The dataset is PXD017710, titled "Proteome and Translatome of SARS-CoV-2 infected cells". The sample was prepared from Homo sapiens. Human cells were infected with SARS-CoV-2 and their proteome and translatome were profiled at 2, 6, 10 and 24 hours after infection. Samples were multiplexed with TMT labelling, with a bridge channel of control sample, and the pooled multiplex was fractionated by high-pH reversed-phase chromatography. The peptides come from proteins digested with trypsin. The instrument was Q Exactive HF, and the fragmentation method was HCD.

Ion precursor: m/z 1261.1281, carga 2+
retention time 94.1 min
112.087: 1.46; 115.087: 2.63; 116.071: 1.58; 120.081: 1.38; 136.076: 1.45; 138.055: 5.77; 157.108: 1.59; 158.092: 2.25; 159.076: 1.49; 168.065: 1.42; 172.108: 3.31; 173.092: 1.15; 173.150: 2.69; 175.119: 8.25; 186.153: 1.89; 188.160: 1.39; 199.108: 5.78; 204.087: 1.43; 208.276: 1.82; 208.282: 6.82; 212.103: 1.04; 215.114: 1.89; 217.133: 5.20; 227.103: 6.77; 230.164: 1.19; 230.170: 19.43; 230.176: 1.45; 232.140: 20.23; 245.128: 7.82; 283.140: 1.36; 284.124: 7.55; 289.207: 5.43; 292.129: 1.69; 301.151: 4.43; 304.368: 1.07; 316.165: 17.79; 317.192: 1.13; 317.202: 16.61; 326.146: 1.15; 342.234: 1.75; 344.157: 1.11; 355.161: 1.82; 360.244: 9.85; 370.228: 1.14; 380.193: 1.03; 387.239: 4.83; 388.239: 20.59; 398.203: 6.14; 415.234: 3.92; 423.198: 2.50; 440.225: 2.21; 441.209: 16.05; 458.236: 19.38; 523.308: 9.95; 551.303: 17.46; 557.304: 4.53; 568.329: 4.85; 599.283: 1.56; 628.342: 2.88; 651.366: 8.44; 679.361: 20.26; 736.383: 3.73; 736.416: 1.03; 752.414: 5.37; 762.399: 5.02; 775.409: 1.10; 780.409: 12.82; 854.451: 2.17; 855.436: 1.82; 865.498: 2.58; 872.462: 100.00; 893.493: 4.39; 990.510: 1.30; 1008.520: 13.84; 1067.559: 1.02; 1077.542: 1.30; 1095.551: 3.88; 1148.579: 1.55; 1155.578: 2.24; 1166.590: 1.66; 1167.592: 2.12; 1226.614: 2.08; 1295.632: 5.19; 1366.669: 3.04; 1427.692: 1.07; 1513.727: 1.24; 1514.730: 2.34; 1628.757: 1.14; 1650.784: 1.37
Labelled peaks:
| m/z | ion |
|---|---|
| 175.119 | y1 |
| 232.140 | y2 |
| 458.236 | y4 |
| 557.304 | y5 |
| 628.342 | y6 |
| 775.409 | y7 |
| 872.462 | y8 |
| 1155.578 | y11 |
| 1226.614 | y12 |
| 1513.727 | y15 |
| 1628.757 | y16 |
| 317.202 | b1 |
| 388.239 | b2 |
| 551.303 | b3 |
| 679.361 | b4 |
| 780.409 | b5 |
| 893.493 | b6 |
| 1008.520 | b7 |
| 1095.551 | b8 |
| 1166.590 | b9 |
| 1295.632 | b10 |
| 1366.669 | b11 |
| 157.108 | y1-18 |
| 158.092 | y1-17 |
| 215.114 | y2-17 |
| 344.157 | y3-17 |
| 440.225 | y4-18 |
| 441.209 | y4-17 |
| 854.451 | y8-18 |
| 855.436 | y8-17 |
| 370.228 | b2-18 |
| 762.399 | b5-18 |
| 990.510 | b7-18 |
| 1077.542 | b8-18 |
| 1148.579 | b9-18 |
| 289.207 | a1 |
| 360.244 | a2 |
| 523.308 | a3 |
| 651.366 | a4 |
| 752.414 | a5 |
| 865.498 | a6 |
| 1067.559 | a8 |
| 159.076 | int. SA |
| 199.108 | int. PE-28 |
| 217.133 | int. PF-28 |
| 227.103 | int. PE |
| 245.128 | int. PF |
| 284.124 | int. PAD |
| 292.129 | int. YQ |
| 316.165 | int. PFA |
| 355.161 | int. APAD |
| 415.234 | int. PFAV |
| 599.283 | int. PADPFA |
| 112.087 | imm. R-17 |
| 120.081 | imm. F |
| 136.076 | imm. Y |
| 230.170 | whole tag |
| 1167.592 | b9 M+1 |
Top candidate: (+229.16)-SAYQTIDSAEAPADPFAVPEGR
Estimated confidence: 99%
Not ruled out: n/a
Mods: a TMT 6/10/11-plex tag on the N-terminus | Formula: C108[13C]4H170N27[15N]O38 | Matched intensity: 86% | Backbone bonds with an ion: 18 of 21 | Protein: Type-1 angiotensin II receptor-associated protein (AGTRAP, Q6RW13) | Residues: 131-152